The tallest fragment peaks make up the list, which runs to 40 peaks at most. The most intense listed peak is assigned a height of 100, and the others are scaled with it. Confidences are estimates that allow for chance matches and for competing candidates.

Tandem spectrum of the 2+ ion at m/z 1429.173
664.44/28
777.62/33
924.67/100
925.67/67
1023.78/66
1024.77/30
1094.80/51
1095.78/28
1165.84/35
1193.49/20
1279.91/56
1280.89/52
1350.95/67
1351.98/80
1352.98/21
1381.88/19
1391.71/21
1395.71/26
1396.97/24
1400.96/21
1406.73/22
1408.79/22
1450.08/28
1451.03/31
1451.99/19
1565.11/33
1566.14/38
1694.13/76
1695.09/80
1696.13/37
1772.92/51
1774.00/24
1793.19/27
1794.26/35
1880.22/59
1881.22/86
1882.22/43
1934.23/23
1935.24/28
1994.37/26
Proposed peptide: YGEDLESALSVEDVANAAVFLASEDSR (99%)
Modified residues: none | Chemical formula: C122H189N31O48 | Cleavages seen: 13 of 26 | From protein: Uncharacterized protein (SELMODRAFT_408395, D8R859) | Protein positions: 219-245 | Taxon: Selaginella moellendorffii | Order not shown by the fragments: Y1-L9, A22-R27
What each peak is:
- y6, 664.44
- y7, 777.62
- y8, 924.67
- y8 iso1, 925.67
- y9, 1023.78
- y9 iso1, 1024.77
- y10, 1094.80
- y10 iso1, 1095.78
- y11, 1165.84
- y12, 1279.91
- y12 iso1, 1280.89
- y13, 1350.95
- b13, 1408.79
- y14, 1450.08
- y14 iso1, 1451.03
- y15, 1565.11
- y15 iso1, 1566.14
- y16, 1694.13
- y16 iso1, 1695.09
- y17, 1793.19
- y17 iso1, 1794.26
- y18, 1880.22
- b19, 1934.23
- b19 iso1, 1935.24

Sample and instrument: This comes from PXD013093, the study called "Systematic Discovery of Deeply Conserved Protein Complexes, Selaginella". Taxon: Selaginella moellendorffii. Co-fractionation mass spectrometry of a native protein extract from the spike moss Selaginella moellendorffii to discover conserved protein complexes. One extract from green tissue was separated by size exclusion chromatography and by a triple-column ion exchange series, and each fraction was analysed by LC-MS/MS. Sample conditions: run type: fraction series; material: green tissue; extract: native protein extract, size exclusion chromatography; fraction: SEC fraction 23. Cleaved with trypsin. Note that the instrument was Orbitrap Fusion Lumos. Expect fragment mass errors of up to 0.5 m/z.